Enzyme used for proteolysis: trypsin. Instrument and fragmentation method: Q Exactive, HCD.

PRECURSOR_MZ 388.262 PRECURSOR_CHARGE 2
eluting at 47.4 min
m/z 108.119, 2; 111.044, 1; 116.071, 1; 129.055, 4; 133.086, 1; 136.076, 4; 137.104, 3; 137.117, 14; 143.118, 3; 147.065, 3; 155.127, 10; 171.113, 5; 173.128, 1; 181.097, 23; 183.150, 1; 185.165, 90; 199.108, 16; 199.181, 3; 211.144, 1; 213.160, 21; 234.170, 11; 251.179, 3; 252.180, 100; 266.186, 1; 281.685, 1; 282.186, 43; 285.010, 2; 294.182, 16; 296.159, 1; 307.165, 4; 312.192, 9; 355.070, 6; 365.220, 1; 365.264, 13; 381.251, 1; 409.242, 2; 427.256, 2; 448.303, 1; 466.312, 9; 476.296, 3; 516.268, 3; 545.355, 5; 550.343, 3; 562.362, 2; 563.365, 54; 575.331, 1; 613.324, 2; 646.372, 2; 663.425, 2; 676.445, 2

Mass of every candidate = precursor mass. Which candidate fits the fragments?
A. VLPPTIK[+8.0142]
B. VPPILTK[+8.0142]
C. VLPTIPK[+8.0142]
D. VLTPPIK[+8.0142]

Select C (VLPTIPK[+8.0142]). How many b and y ions match? 6 for A, 3 for B, 8 for C and 6 for D.

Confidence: 0.99
Fragment assignments: 137.117 (y1-H2O); 155.127 (y1); 171.113 (internal-PT-CO); 181.097 (internal-PT-H2O); 183.150 (internal-LP-CO); 185.165 (a2); 199.108 (internal-PT); 211.144 (internal-LP); 213.160 (b2); 234.170 (y2-H2O); 252.180 (y2); 282.186 (y5 2+); 294.182 (internal-LPT-H2O); 312.192 (internal-LPT); 365.264 (y3); 409.242 (internal-PTIP); 448.303 (y4-H2O); 466.312 (y4); 545.355 (y5-H2O); 563.365 (y5); 676.445 (y6)